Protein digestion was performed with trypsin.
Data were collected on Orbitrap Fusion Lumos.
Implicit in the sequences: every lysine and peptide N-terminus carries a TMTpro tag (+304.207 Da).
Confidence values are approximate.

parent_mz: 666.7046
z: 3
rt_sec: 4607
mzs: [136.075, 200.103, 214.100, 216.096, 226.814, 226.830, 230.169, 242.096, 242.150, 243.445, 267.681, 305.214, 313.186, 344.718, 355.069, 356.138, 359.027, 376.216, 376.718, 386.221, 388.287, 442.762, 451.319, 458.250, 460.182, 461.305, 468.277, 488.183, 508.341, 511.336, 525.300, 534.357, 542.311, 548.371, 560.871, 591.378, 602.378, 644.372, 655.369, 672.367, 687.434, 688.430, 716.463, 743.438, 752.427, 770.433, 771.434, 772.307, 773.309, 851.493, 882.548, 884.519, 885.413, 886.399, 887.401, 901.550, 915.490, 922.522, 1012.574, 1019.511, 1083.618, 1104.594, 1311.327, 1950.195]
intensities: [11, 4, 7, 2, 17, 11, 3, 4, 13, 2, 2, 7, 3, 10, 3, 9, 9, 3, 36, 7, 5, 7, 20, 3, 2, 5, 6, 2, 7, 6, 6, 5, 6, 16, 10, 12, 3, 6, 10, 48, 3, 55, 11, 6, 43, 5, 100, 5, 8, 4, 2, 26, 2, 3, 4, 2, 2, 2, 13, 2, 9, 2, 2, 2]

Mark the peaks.
  451.319 y1 +K
  655.369 y3 +GM(+15.99)
  752.427 y4 +P
  376.718 y4(2+)
  915.490 y5 +Y
  458.250 y5(2+)
  468.277 b1 +Y
  525.300 b2 +G
  672.367 b3 +F
  771.434 b4 +V
  884.519 b5 +I
  1012.574 b6 +Q
  1083.618 b7 +A
  534.357 y2-CH4SO
  591.378 y3-CH4SO
  688.430 y4-CH4SO
  344.718 y4-CH4SO(2+)
  851.493 y5-CH4SO
  644.372 a3
  743.438 a4
  200.103 int(QA)
  242.150 int(IQ)
  313.186 int(IQA)
  136.075 immonium Y
  305.214 tag ion

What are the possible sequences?
1. YGFVIQAYPGM(+15.99)K [confident, 98%]

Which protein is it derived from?
Prepilin-type N-terminal cleavage/methylation domain-containing protein (Bd2725, Q6MJP5), residues 110 to 121.

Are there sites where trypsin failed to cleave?
No.